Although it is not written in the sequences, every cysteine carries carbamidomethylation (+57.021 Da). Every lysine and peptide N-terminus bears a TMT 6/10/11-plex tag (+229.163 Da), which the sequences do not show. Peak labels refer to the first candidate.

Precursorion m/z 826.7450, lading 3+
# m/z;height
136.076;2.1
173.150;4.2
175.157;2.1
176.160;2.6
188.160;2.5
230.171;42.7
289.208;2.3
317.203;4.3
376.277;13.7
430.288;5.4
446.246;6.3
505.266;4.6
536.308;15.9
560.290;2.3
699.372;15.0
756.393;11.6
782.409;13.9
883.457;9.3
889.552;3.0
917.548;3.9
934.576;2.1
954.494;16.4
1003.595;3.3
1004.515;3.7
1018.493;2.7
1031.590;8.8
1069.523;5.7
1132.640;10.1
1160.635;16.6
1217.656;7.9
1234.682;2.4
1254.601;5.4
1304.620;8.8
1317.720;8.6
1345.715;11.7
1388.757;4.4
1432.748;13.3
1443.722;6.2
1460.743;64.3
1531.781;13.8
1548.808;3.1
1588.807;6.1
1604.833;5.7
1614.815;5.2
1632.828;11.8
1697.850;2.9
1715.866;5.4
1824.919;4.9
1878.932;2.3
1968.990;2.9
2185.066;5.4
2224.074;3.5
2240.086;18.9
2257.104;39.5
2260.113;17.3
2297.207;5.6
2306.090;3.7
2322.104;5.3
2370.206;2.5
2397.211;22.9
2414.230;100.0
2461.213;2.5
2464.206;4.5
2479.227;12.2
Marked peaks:
mz,ion
1460.743,b9
230.171,tag ion
1160.635,b6
954.494,y6-CH4SO
536.308,y2
699.372,y3
782.409,y4-CH4SO
1531.781,b10
376.277,y1
1432.748,a9
1632.828,b11
1345.715,b8
1132.640,a6
883.457,y5-CH4SO
1031.590,b5
1317.720,a8
1217.656,b7
446.246,b2
1443.722,b9-NH3
1069.523,y7-CH4SO
1604.833,a11
1254.601,y9-CH4SO
1715.866,b12-CH4SO
1614.815,b11-H2O
317.203,b1
917.548,b4
1003.595,a5
889.552,a4
1968.990,y13-CH4SO
1018.493,y6
560.290,b3
289.208,a1
1878.932,b13-CH4SO
136.076,imm Y
First choice: SENKNEGQDATM(+15.99)YCK
Reliability: 0.99
Runners-up: -
Modifications: oxidation on M12
Cleavages seen: 14 of 14
Order taken from the database: none

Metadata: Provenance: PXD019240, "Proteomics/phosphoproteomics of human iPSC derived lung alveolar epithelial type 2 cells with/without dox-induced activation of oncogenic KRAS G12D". The sample originates from Homo sapiens. Enzyme used for proteolysis: trypsin. Instrument used: Q Exactive HF-X. Fragment peaks have been charge-reduced to 1+ wherever their charge could be determined.